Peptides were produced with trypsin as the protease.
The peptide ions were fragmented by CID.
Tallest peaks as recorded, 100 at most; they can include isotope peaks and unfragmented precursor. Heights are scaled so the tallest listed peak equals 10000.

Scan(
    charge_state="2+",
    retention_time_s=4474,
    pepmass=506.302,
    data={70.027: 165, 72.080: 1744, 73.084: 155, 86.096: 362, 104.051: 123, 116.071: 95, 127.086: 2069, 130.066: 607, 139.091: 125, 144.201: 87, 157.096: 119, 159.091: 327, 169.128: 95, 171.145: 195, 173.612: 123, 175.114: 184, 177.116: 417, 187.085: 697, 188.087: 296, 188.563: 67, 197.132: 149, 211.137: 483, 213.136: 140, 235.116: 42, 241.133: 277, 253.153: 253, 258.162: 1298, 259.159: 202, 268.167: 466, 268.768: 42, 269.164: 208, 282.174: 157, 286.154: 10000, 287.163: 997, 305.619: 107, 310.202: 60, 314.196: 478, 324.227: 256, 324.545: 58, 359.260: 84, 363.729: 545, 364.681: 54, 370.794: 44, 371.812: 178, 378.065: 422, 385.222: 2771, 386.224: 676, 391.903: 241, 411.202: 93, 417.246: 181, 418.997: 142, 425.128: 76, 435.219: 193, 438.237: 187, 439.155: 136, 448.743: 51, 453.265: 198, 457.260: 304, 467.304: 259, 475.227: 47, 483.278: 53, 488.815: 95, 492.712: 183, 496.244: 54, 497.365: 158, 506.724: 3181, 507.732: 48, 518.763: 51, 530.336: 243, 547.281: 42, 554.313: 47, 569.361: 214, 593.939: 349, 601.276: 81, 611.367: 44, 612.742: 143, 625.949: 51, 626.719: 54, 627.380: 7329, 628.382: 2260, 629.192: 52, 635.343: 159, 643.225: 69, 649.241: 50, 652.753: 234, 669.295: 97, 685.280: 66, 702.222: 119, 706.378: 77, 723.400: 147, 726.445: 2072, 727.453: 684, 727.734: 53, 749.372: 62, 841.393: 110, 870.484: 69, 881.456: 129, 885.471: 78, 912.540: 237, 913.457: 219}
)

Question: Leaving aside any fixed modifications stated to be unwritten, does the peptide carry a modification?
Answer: No, nothing to report.

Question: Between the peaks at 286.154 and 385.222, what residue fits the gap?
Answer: Measured gap 99.068 versus residue mass 99.068: a match to valine (V).

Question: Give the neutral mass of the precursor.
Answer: First m/z − 1.00728, then × 2: 1010.589 Da.

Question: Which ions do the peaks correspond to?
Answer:
  72.080 immonium V
  73.084 immonium V isotope
  86.096 immonium L/I
  159.091 immonium W
  258.162 a2+
  286.154 b2+
  314.196 y5++
  324.227 int PII
  363.729 y6++
  385.222 b3+
  386.224 b3+ isotope
  417.246 y3+
  530.336 y4+
  627.380 y5+
  628.382 y5+ isotope
  726.445 y6+
  727.453 y6+ isotope
  912.540 y7+

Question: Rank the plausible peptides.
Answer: VWVPIIER
Reliability: 99%
Lower-ranked matches: nothing close

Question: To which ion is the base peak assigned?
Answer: m/z 286.154 is labelled b2+, which refers to the first 2 residues (VW), charge 1+.

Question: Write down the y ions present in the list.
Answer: y3, y4, y5, y6 and y7.

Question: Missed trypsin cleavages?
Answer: Zero missed sites.

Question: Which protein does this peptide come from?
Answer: Translation initiation factor 5A (eif5A, I3R6Y7), residues 65 to 72.